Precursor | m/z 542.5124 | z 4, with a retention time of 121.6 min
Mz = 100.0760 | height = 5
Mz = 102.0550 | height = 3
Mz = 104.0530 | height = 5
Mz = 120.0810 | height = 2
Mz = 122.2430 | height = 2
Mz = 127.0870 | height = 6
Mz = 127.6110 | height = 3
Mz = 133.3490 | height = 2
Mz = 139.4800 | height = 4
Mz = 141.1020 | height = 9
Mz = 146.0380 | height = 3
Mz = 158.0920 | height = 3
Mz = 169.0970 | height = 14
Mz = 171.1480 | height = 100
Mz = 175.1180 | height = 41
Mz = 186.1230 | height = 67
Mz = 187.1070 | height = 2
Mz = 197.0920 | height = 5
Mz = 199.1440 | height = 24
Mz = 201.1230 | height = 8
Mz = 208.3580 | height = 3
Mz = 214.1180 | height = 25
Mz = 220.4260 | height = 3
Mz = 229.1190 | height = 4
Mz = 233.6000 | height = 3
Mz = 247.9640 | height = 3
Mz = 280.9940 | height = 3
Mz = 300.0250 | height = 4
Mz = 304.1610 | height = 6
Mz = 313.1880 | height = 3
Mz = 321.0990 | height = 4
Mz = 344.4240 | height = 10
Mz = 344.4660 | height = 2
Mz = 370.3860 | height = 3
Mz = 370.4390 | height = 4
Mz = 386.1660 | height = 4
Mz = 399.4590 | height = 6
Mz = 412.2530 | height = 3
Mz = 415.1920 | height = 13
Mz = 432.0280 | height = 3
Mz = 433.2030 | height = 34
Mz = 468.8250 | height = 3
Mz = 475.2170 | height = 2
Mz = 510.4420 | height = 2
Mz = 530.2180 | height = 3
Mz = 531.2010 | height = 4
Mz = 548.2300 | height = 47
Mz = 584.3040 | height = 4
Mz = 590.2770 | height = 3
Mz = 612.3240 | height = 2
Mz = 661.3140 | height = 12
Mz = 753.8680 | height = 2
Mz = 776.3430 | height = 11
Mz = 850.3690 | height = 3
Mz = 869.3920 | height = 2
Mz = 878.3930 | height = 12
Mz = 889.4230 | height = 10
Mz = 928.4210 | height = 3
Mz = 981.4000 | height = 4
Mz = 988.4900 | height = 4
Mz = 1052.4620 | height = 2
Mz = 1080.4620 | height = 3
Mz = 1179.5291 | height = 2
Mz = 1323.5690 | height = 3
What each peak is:
175.1180 y1
304.1610 y2
433.2030 y3
548.2300 y4
661.3140 y5
776.3430 y6
889.4230 y7
988.4900 y8
878.3930 y15++
199.1440 b2
313.1880 b3
412.2530 b4
584.3040 b6
1179.5291 b11
158.0920 y1-NH3
415.1920 y3-H2O
530.2180 y4-H2O
531.2010 y4-NH3
869.3920 y15-H2O++
171.1480 a2
186.1230 internal VN-CO
201.1230 internal LD-CO
214.1180 internal VN
229.1190 internal LD
386.1660 internal NVGD
102.0550 Imm-E
104.0530 Imm-M
Proposed sequence: VVNVGDVVEVMVLDIDEER and a calcium ion in place of two protons (+37.947 Da), position not fixed by the fragments, 0.90
Protein: Small ribosomal subunit protein bS1 (rpsA, P0AG69); Location: 321-339

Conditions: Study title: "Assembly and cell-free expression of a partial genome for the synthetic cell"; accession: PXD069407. Experimental condition: material: cell-free expression reaction (PURE system); time: 16 h at 37 °C; extract: tryptic digest. The proteins had been digested by trypsin. The instrument used was Q Exactive.